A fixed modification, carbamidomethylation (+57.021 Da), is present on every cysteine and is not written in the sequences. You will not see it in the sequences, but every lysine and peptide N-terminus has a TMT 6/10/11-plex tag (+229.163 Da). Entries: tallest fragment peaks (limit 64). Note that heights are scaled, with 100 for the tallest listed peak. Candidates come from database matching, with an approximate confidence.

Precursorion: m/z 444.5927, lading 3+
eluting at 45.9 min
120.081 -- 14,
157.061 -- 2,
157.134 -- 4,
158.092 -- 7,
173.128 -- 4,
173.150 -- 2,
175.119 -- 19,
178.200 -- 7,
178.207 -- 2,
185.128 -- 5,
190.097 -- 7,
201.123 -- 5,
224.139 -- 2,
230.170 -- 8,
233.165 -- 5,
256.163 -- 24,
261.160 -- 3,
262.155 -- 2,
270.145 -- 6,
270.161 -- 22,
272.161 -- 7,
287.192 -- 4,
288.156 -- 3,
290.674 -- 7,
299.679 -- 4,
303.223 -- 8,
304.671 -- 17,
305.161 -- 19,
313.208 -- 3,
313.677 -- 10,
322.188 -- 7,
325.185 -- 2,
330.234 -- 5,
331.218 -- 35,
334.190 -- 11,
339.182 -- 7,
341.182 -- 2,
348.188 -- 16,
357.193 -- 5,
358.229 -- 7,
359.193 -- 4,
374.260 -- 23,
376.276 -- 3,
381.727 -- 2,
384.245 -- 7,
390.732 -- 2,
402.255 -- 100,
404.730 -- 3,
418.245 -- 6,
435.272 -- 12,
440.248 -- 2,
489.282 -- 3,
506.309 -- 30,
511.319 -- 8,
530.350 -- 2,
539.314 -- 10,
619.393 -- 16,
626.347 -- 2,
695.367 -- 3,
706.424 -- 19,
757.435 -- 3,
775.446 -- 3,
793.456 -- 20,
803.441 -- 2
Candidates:
  TAHSSLALFR - 99%
Calculated monoisotopic mass: 1330.7560 Da
Error: +0.2 ppm
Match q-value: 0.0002
From protein: SPRY domain-containing protein 4 (Spryd4, Q91WK1)
Position in protein: 38-47
Species: Mus musculus
Precursor neutral mass: 1330.756 Da
Order not shown by the fragments: none
What each peak is:
120.081 -- 14 = imm F,
157.061 -- 2 = unknown,
157.134 -- 4 = internal-LA-CO,
158.092 -- 7 = y1-NH3+,
173.128 -- 4 = internal-SL-CO,
173.150 -- 2 = unknown,
175.119 -- 19 = y1+,
178.200 -- 7 = unknown,
178.207 -- 2 = unknown,
185.128 -- 5 = internal-LA,
190.097 -- 7 = unknown,
201.123 -- 5 = internal-SL,
224.139 -- 2 = unknown,
230.170 -- 8 = intact tag,
233.165 -- 5 = internal-LF-CO,
256.163 -- 24 = unknown,
261.160 -- 3 = internal-LF,
262.155 -- 2 = unknown,
270.145 -- 6 = internal-SSL-H2O,
270.161 -- 22 = b3++,
272.161 -- 7 = internal-SLA,
287.192 -- 4 = unknown,
288.156 -- 3 = internal-SSL,
290.674 -- 7 = unknown,
299.679 -- 4 = unknown,
303.223 -- 8 = a1+,
304.671 -- 17 = b4-H2O++,
305.161 -- 19 = y2-NH3+,
313.208 -- 3 = unknown,
313.677 -- 10 = b4++,
322.188 -- 7 = y2+,
325.185 -- 2 = unknown,
330.234 -- 5 = unknown,
331.218 -- 35 = b1+,
334.190 -- 11 = unknown,
339.182 -- 7 = unknown,
341.182 -- 2 = unknown,
348.188 -- 16 = b5-H2O++,
357.193 -- 5 = b5++,
358.229 -- 7 = unknown,
359.193 -- 4 = internal-SSLA,
374.260 -- 23 = a2+,
376.276 -- 3 = unknown,
381.727 -- 2 = unknown,
384.245 -- 7 = b2-H2O+,
390.732 -- 2 = unknown,
402.255 -- 100 = b2+,
404.730 -- 3 = b6-H2O++,
418.245 -- 6 = y3-NH3+,
435.272 -- 12 = y3+,
440.248 -- 2 = b7-H2O++,
489.282 -- 3 = y4-NH3+,
506.309 -- 30 = y4+,
511.319 -- 8 = a3+,
530.350 -- 2 = unknown,
539.314 -- 10 = b3+,
619.393 -- 16 = y5+,
626.347 -- 2 = b4+,
695.367 -- 3 = b5-H2O+,
706.424 -- 19 = y6+,
757.435 -- 3 = unknown,
775.446 -- 3 = y7-H2O+,
793.456 -- 20 = y7+,
803.441 -- 2 = unknown

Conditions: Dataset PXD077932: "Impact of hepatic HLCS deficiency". organism=Mus musculus. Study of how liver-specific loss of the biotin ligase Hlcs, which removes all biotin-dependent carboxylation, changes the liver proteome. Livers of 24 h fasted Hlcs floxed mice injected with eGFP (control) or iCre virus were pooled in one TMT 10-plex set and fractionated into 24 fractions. Conditions of this sample: run type: fraction series; material: liver; genotype: Hlcs floxed; time: 24 h fasted; tmt mix: eGFP-injected control and iCre-injected Hlcs liver knockout; fraction: 7. Protease used: trypsin. Which instrument and fragmentation? Orbitrap Fusion Lumos and HCD.